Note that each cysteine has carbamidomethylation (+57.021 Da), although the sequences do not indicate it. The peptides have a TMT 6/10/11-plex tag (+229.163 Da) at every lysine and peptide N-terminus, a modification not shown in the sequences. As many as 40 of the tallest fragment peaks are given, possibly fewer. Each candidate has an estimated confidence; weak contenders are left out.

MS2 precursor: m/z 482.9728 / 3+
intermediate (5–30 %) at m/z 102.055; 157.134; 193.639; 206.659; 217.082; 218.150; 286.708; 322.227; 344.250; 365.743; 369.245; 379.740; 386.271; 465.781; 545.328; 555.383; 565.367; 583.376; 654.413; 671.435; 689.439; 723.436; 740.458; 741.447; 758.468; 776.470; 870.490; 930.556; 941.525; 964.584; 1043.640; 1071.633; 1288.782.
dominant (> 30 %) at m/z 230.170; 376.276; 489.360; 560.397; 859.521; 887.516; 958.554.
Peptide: RITASEALK
Est. probability: 99%
Next best: nothing close
Modified residues: only the fixed ones
Molecular formula: C58[13C]8H117N15[15N]2O18
Matched intensity: 84%
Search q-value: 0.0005
Species: Homo sapiens
Interpreted peaks:
376.28,y1
489.36,y2
560.40,y3
689.44,y4
776.47,y5
386.27,b1
193.64,b1^2
671.44,b4
758.47,b5
379.74,b5^2
887.52,b6
958.55,b7
1071.63,b8
465.78,y7-H2O^2
583.38,b3-NH3
654.41,b4-NH3
740.46,b5-H2O
741.45,b5-NH3
870.49,b6-NH3
941.53,b7-NH3
859.52,a6
930.56,a7
1043.64,a8
217.08,SE internal
102.06,immonium E
230.17,tag ion

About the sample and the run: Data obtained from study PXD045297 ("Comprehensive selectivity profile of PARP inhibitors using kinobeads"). Species sampled: Homo sapiens. Conditions of this sample: material: lysate mix of HEK293, K-562, HepG2 cells and placenta; method: kinobeads pull-down, TMT labelled. Proteins were subjected to digestion with trypsin.